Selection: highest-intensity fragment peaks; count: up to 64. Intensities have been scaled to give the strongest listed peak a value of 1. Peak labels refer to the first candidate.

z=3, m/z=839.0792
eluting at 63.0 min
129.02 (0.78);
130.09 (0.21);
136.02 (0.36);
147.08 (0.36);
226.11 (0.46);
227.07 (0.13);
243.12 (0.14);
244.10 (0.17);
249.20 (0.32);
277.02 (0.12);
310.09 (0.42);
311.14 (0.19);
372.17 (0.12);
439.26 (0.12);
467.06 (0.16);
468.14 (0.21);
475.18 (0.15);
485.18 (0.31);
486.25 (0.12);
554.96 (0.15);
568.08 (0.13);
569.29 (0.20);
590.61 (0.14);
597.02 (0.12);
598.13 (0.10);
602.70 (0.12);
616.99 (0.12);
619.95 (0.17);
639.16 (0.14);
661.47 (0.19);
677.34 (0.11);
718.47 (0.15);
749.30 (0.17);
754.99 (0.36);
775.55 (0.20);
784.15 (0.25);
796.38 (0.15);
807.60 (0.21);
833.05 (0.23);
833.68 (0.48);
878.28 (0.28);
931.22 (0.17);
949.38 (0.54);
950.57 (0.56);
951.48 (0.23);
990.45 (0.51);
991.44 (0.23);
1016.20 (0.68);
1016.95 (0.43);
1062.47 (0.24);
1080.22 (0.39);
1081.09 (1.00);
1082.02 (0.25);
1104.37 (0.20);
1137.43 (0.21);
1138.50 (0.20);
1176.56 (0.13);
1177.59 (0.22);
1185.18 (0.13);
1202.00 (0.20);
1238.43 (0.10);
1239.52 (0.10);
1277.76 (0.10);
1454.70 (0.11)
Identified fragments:
m/z 129.02: y1-H2O+
m/z 136.02: Y immonium
m/z 147.08: y1+
m/z 249.20: a2+
m/z 277.02: b2+
m/z 475.18: y8++
m/z 569.29: b9++
m/z 619.95: b10++
m/z 639.16: y11++
m/z 661.47: b11-H2O++
m/z 677.34: b5+
m/z 718.47: b12-H2O++
m/z 749.30: y6+
m/z 784.15: b13++
m/z 833.05: parent-H2O+++
m/z 878.28: y7+
m/z 949.38: y8+
m/z 990.45: b8+
m/z 991.44: b8+ isotope
m/z 1062.47: y9+
m/z 1137.43: b9+
m/z 1176.56: y10+
m/z 1185.18: b20++
m/z 1202.00: y20++
m/z 1238.43: b10+
Putative peptide: LYEDRIAEFTTNLAEEEEKSK
Assignment confidence: 99%
Mods: none
Formula: C109H171N27O41
Theoretical neutral mass: 2514.2126 Da
Mass error: +1.3 ppm
Explained intensity: 39%
Bonds covered: 12 of 20
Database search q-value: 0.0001
Source protein: Myosin-9 (myh9.S, A0A1L8GGP5)
Protein positions: 996-1016
Organism: Xenopus laevis

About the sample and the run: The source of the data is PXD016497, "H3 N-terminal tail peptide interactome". Species sampled: Xenopus laevis. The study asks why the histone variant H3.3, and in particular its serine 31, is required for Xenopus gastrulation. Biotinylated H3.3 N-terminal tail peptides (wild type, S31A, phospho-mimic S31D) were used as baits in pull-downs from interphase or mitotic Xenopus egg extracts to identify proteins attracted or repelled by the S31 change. Conditions of this sample: material: egg extract; extract: biotinylated H3.3 N-terminal tail peptide pull-down, streptavidin beads. Protein cleavage by trypsin. Acquired on Orbitrap Fusion with HCD. Low-resolution MS/MS; allow 0.5 m/z on fragment masses.